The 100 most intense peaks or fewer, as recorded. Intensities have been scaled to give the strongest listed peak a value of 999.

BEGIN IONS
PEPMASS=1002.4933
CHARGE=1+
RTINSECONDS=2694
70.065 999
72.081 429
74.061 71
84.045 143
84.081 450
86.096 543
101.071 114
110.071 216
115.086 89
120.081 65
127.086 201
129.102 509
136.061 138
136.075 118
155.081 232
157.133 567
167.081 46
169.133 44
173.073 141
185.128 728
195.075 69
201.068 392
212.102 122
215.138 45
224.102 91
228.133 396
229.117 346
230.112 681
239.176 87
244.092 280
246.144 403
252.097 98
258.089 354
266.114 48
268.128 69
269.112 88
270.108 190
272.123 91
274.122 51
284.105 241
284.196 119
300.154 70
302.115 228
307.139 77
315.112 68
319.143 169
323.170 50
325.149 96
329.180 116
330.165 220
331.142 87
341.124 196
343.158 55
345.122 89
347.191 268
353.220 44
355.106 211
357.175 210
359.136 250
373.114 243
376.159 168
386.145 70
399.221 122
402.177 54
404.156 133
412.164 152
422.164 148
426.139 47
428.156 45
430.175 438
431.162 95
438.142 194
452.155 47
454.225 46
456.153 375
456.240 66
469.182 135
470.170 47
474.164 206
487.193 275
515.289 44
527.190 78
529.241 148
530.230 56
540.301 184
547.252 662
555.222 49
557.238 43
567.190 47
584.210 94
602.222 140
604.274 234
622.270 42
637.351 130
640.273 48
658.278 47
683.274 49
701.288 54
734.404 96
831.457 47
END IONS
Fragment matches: 70.065 = Imm-P, 72.081 = Imm-V, 74.061 = Imm-T, 84.045 = Imm-Q-NH3, 86.096 = Imm-L/I, 101.071 = Imm-Q, 157.133 = a2, 185.128 = b2, 228.133 = y2-H2O, 246.144 = y2, 258.089 = int(GPC), 270.108 = int(DGP), 272.123 = int(VDG), 284.105 = int(PCT-H2O), 284.196 = b3, 302.115 = int(PCT), 329.180 = y3-H2O, 347.191 = y3, 359.136 = int(GPCT), 373.114 = int(DGPC), 399.221 = b4, 430.175 = int(PCTQ), 456.240 = b5, 529.241 = y5-H2O, 530.230 = y5-NH3, 547.252 = y5, 604.274 = y6, 701.288 = y7-H2O
Candidates:
* ALVDGPCTQV	99%
Modifications: none; Chemical formula: C42H71N11O15S; Theoretical neutral mass: 1001.4852 Da; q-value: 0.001; Precursor neutral mass: 1001.486 Da; Residues the ladder does not order: A1-L2, P6-C7, Q9-V10

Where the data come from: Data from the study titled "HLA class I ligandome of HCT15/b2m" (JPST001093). Sample organism: Homo sapiens. Enzyme: none (no digestion step). The measurements were made on Q Exactive.